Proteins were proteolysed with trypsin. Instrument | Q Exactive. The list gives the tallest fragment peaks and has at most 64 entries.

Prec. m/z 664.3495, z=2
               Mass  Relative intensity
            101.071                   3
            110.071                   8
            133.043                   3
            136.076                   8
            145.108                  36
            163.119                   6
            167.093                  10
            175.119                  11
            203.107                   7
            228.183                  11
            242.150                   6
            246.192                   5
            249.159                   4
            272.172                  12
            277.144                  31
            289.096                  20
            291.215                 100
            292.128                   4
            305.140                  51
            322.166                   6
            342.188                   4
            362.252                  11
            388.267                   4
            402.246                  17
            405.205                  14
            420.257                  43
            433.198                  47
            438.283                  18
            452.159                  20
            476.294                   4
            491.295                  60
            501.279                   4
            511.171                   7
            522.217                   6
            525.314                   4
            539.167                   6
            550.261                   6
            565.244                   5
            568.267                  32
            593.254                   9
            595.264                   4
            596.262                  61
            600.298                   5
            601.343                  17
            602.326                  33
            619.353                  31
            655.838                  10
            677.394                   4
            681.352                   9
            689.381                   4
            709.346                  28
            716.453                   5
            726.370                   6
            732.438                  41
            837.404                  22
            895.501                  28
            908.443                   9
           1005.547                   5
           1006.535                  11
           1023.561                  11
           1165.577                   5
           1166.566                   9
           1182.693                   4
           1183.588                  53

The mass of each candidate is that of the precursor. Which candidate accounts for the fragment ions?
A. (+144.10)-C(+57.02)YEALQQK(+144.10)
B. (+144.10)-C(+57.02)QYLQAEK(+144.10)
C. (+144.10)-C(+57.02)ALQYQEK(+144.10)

Final answer: B, (+144.10)-C(+57.02)QYLQAEK(+144.10).

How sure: 0.99
Peak assignments: 101.071 immonium Q, 133.043 immonium C(cam), 136.076 immonium Y, 145.108 whole tag, 242.150 int(LQ), 277.144 a(1), 291.215 y(1), 292.128 int(QY), 305.140 b(1), 402.246 y(2)-18, 405.205 a(2), 420.257 y(2), 433.198 b(2), 491.295 y(3), 568.267 a(3), 596.262 b(3), 601.343 y(4)-18, 602.326 y(4)-17, 619.353 y(4), 655.838 precursor-17^2, 681.352 a(4), 709.346 b(4), 732.438 y(5), 837.404 b(5), 895.501 y(6), 908.443 b(6), 1005.547 y(7)-18, 1006.535 y(7)-17, 1023.561 y(7)